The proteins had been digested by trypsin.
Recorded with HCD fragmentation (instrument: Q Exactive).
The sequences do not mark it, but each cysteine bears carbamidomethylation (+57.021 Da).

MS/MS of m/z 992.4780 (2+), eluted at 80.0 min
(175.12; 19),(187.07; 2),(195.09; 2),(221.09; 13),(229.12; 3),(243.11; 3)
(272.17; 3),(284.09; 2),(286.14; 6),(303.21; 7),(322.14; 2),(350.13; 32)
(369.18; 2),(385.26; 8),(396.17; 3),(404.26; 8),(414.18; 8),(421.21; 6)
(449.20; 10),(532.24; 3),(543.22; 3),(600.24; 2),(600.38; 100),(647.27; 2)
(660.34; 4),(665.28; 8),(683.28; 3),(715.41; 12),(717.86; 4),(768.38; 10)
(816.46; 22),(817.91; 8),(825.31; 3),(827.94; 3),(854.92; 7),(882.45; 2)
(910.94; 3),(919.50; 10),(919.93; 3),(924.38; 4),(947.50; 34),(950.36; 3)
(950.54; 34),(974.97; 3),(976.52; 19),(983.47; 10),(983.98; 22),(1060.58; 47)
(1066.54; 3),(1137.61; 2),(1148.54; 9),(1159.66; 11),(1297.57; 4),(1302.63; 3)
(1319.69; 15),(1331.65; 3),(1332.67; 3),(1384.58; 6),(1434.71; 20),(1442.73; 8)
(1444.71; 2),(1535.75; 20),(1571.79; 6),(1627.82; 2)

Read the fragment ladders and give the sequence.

With m/z 992.4780 and charge 2+, the precursor has a neutral mass of 1982.941 Da.

Reading the y ions from the C-terminus, with water plus a proton (19.018) as the start:
y1 175.12: +156.10 = R
y2 303.21: +128.09 = K
y3 404.26: +101.05 = T
y5 600.38: +196.12 = a gap that could be P + V
y6 715.41: +115.03 = D
y7 816.46: +101.05 = T
y8 947.50: +131.04 = M
y9 1060.58: +113.08 = L/I
y10 1159.66: +99.08 = V
y11 1319.69: +160.03 = C(+57.02)
y12 1434.71: +115.02 = D
y13 1535.75: +101.04 = T
From the last y ion up to MH+: 448.20 = an unresolved gap

b series, reading in from the N-terminus, initial value a proton (1.007):
b2 221.09: +220.08 = a gap that could be G + Y
b3 350.13: +129.04 = E
b4 449.20: +99.07 = V
b6 665.28: +216.08 = a gap that could be D + T, or E + S
b7 825.31: +160.03 = C(+57.02)
b8 924.38: +99.07 = V
b? 1384.58: +460.20 = an unresolved gap

Reading, N- to C-terminus: <gap 220.08>EVTDCVLMTD<gap 196.12>TKR (unresolved stretches are given as masses). Leu and Ile weigh the same, so both are written L.

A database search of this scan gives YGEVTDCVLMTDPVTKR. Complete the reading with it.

Gap 220.08 -> YG (220.085)
Gap 196.12 -> PV (196.121)
Whole peptide: calculated 1982.944 Da, measured 1982.941.

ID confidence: very strong
Labelled peaks:
y5 600.38
y9 1060.58
y8 947.50
b3 350.13
prec-NH3^2+ 983.98
y7 816.46
y13 1535.75
y12 1434.71
y1 175.12
y11 1319.69
b2 221.09
y6 715.41
y10 1159.66
prec-H2O^2+ 983.47
y13^2+ 768.38
b4 449.20
y3 404.26
b6 665.28
y14^2+ 817.91
y2 303.21
a4 421.21
int. GEV 286.14
b12 1384.58
y11^2+ 660.34
y12^2+ 717.86
b8 924.38
int. EV 229.12
b5-H2O 532.24
y16^2+ 910.94
b7 825.31
b6-H2O 647.27
y15^2+ 882.45
int. GE 187.07
a3 322.14